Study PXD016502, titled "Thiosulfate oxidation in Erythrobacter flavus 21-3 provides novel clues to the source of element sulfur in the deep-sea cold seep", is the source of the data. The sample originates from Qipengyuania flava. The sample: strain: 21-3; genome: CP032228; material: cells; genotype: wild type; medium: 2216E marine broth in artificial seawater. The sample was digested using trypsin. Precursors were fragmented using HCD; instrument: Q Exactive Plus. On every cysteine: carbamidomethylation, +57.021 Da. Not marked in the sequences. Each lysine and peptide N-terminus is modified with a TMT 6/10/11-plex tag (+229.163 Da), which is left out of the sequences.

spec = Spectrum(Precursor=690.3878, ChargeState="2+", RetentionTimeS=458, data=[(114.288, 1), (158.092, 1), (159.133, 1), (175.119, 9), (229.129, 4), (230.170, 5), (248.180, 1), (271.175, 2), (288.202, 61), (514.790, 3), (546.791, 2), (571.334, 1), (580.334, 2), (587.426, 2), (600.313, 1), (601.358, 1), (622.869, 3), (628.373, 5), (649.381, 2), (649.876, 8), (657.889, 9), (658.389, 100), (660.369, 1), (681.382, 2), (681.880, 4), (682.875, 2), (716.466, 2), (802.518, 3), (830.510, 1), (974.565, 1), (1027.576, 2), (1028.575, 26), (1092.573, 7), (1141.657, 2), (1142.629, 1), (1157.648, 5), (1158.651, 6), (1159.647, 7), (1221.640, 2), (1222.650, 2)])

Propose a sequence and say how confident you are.
1. KENM[+15.9949]DLR: 99%

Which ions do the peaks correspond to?
175.119 is y1, 288.202 is y2, 587.426 is b1, 716.466 is b2, 830.510 is b3, 1092.573 is b5, 546.791 is b5^2, 158.092 is y1-NH3, 271.175 is y2-NH3, 1028.575 is b5-CH4SO, 1141.657 is b6-CH4SO, 802.518 is a3, 658.389 is parent-CH4SO^2, 681.382 is parent-H2O^2, 681.880 is parent-NH3^2, 230.170 is intact tag

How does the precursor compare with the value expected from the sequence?
The expected m/z is 690.3895, making the error -2.5 ppm.

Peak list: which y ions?
y1 and y2.

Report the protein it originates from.
Chaperone protein DnaK (dnaK, A0A222EV40), residues 242 to 248.

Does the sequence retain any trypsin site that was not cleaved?
The number of missed sites is 1: after K1.